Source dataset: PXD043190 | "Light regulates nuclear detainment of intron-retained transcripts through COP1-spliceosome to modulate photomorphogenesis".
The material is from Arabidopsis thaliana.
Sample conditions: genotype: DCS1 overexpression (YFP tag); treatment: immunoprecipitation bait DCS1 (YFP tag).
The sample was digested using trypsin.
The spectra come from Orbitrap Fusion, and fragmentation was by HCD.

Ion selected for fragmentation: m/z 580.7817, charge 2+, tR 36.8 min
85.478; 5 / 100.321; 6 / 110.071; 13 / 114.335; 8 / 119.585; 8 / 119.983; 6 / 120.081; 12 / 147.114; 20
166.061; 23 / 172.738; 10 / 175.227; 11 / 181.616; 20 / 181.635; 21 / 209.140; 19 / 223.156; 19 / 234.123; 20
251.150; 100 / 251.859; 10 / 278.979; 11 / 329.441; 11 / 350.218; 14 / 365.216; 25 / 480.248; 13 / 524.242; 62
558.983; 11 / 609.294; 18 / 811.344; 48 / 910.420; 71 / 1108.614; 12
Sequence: LHVSDEDFAK
Posterior probability: 99%
Calculated mass: 1159.5510 Da | Mass error: -1.8 ppm | Share of listed intensity explained: 66% | Backbone bonds with an ion: 7 of 9 | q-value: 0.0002 | Neutral mass: 1159.549 Da | Order not fixed by the main ion series: S4-D5, F8-A9
Assignments:
* 110.07 = immonium H
* 120.08 = immonium F
* 147.11 = y1
* 223.16 = a2
* 251.15 = b2
* 350.22 = b3
* 365.22 = y3
* 480.25 = y4
* 524.24 = y9^2
* 609.29 = y5
* 811.34 = y7
* 910.42 = y8